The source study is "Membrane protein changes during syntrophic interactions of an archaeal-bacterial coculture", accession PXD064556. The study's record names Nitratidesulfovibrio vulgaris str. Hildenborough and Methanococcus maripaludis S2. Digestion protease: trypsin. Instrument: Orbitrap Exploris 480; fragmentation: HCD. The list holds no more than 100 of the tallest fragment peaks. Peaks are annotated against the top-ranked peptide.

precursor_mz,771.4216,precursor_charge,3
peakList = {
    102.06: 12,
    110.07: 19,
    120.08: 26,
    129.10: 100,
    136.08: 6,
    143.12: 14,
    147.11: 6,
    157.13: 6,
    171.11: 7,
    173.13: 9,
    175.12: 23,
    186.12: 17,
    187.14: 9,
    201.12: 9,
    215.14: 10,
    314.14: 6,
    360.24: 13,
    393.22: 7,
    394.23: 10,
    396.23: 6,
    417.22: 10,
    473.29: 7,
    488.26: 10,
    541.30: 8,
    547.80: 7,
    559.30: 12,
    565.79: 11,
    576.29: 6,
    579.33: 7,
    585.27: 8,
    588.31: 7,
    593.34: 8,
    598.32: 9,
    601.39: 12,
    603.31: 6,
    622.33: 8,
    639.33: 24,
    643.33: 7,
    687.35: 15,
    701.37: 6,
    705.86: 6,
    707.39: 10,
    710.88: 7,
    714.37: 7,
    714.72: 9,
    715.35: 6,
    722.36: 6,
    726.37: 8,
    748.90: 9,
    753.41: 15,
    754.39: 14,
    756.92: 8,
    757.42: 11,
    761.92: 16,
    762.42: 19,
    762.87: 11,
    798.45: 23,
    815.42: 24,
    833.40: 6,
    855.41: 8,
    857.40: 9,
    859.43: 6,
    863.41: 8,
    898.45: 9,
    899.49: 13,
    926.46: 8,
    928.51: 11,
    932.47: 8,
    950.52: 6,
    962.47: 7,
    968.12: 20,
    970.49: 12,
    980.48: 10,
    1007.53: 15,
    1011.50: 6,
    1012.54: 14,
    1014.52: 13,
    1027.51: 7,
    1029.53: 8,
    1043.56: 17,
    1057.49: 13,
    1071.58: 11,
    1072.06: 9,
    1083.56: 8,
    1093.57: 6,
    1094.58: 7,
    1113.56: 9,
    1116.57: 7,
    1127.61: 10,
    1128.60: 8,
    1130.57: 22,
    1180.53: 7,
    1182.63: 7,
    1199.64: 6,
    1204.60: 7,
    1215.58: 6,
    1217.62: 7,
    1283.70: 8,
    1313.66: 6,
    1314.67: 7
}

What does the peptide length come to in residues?
22 amino acid residues.

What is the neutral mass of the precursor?
A neutral mass of 2311.243 Da follows from (m/z − 1.00728) × 3.

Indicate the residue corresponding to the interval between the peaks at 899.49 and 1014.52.
The gap amounts to 115.03; the matching residue is aspartate (D) at residue mass 115.03.

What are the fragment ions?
{"y1 +R": 175.12, "y5": 473.29, "y6 +D": 588.31, "y8 +PL": 798.45, "y9 +T": 899.49, "y10 +D": 1014.52, "y11 +L": 1127.61, "y13 +GV": 1283.70, "y14++ +H": 710.88, "y19++": 1007.53, "y20++ +K": 1071.58, "b2 +AV": 171.11, "b13++": 707.39, "b14-H2O++": 748.90, "a2": 143.12, "Imm-E": 102.06, "Imm-H": 110.07}

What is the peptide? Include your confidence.
AVKDVLEHHGVLDTPLDAVAGR 99%

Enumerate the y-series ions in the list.
y1, y5, y6, y8, y9, y10, y11, y13, y14, y19 and y20.

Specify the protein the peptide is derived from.
Probable butyrate kinase (buk, Q72EF0, Nitratidesulfovibrio vulgaris), residues 63 to 84.